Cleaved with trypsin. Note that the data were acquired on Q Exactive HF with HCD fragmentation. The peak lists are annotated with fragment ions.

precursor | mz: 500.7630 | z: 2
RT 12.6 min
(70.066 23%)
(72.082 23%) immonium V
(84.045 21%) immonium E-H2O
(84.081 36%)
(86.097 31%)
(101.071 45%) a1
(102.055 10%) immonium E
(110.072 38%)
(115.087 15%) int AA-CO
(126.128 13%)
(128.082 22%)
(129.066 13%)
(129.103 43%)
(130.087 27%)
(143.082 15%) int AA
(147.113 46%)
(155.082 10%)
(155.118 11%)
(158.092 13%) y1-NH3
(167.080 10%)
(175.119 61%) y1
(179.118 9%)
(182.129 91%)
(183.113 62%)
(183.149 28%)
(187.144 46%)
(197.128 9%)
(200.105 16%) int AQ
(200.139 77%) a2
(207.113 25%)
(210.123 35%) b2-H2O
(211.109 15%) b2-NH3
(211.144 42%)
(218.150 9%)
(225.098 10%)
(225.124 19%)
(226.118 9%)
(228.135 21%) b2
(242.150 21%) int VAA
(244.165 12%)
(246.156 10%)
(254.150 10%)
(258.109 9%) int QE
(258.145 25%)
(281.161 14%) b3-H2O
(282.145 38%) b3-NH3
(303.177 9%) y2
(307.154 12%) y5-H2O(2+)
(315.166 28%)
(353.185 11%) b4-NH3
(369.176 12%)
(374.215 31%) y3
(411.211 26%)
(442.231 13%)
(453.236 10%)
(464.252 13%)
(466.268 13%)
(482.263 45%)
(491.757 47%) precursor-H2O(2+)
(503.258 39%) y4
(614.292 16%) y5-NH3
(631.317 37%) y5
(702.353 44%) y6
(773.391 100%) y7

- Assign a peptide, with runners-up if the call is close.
  QVAAQEAQR
Confidence: 99%

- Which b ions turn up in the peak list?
  b2.

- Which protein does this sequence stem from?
  Mitochondrial prohibitin complex protein 2 (phb-2, P50093, Caenorhabditis elegans), residues 200 to 208.

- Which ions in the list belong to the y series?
  y1, y2, y3, y4, y5, y6 and y7.

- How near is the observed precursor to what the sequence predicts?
  m/z (calc) = 500.7622; error = +1.7 ppm.